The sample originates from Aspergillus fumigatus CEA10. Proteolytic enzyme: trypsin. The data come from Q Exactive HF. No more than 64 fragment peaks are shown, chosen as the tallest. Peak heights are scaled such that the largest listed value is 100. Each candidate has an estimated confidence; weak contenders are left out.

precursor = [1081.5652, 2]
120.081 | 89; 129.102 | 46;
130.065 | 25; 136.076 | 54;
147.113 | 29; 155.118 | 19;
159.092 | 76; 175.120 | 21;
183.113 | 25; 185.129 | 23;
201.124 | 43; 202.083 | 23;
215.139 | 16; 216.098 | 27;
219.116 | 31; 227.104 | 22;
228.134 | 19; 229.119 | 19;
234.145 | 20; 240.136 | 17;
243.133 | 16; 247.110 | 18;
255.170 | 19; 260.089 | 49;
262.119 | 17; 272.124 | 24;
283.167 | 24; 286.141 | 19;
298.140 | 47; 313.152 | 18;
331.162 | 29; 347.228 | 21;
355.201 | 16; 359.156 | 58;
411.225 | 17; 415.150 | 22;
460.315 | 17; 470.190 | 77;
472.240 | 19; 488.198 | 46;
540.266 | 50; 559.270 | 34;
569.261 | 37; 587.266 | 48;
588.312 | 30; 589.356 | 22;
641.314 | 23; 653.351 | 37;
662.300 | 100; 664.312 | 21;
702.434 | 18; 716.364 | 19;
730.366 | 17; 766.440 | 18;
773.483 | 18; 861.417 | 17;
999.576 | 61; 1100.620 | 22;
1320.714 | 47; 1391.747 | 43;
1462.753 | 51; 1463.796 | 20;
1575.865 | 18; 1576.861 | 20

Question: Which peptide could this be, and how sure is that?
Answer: EVSDGVIAAGYTPEALEILSK [very high, 99%]

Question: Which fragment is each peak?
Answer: b5-H2O = 470.190, y9 = 999.576, internal VSDG = 359.156, Imm-Y = 136.076, internal PEALE = 540.266, internal SDG = 260.089, b6 = 587.266, b3-H2O = 298.140, y12 = 1320.714, b5 = 488.198, y1-H2O = 129.102, a2 = 201.124, y13 = 1391.747, b6-H2O = 569.261, internal PEALEI = 653.351, a6 = 559.270, y1 = 147.113, internal DGV = 272.124, y10 = 1100.620, y5 = 589.356, y3 = 347.228, y15 iso1 = 1576.861, y2 = 234.145, b2 = 229.119, y7 = 773.483, y6 = 702.434, y15 = 1575.865, y4 = 460.315, internal PEAL = 411.225

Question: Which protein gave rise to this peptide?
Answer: Bifunctional phosphoribosylaminoimidazolecarboxamide formyltransferase/IMP cyclohydrolase (ADE17, A0A8H4IA11), residues 335 to 355.

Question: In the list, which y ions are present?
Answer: y1, y2, y3, y4, y5, y6, y7, y9, y10, y12, y13 and y15.

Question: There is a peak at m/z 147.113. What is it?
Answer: That's y1 at m/z 147.113, in other words the last residue (K), charge 1+.